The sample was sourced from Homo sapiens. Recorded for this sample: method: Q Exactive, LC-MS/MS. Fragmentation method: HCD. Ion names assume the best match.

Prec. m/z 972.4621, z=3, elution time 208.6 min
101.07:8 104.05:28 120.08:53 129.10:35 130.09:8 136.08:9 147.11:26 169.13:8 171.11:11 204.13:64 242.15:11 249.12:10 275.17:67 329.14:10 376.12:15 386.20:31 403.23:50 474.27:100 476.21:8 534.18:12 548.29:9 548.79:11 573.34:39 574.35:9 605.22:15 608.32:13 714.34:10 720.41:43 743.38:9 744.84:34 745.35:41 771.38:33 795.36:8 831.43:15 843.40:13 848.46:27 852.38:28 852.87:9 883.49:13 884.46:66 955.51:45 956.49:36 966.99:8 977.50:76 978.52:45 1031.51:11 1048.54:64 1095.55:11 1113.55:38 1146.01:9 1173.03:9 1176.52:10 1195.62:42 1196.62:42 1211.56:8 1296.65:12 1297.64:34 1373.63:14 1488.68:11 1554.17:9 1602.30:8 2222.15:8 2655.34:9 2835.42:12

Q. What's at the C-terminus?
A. Lysine (K).

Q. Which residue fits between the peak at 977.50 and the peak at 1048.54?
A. A residue mass of 71.04, that of alanine (A), matches the observed gap of 71.04.

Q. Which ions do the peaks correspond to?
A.
m/z 147.11: y1 +K
m/z 204.13: y2 +G
m/z 275.17: y3 +A
m/z 403.23: y4 +Q
m/z 474.27: y5 +A
m/z 573.34: y6 +V
m/z 720.41: y7 +F
m/z 848.46: y8 +Q
m/z 977.50: y9 +E
m/z 1048.54: y10 +A
m/z 1195.62: y11 +F
m/z 1296.65: y12 +T
m/z 714.34: y13²⁺ +M
m/z 171.11: b2 +LG
m/z 242.15: b3 +A
m/z 608.32: b7
m/z 771.38: b8 +Y
m/z 884.46: b9 +I
m/z 955.51: b10 +A
m/z 1113.55: b12 +GT
m/z 1373.63: b14 +ME
m/z 1488.68: b15 +D
m/z 744.84: b15²⁺
m/z 129.10: y1-H2O
m/z 130.09: y1-NH3
m/z 386.20: y4-NH3
m/z 831.43: y8-NH3
m/z 1031.51: y10-NH3
m/z 1146.01: y21-NH3²⁺
m/z 1095.55: b12-H2O
m/z 548.29: b12-H2O²⁺
m/z 743.38: a8
m/z 249.12: internal TF
m/z 329.14: internal AEQ
m/z 376.12: internal MED
m/z 476.21: internal FAEQ
m/z 101.07: Imm-Q
m/z 104.05: Imm-M
m/z 120.08: Imm-F
m/z 136.08: Imm-Y
m/z 548.79: b12-H2O²⁺ 13C
m/z 745.35: b15²⁺ 13C
m/z 1196.62: y11 13C

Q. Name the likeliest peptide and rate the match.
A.
- LGAASAHYIAGTMEDMTFAEQFVAQAGK | very high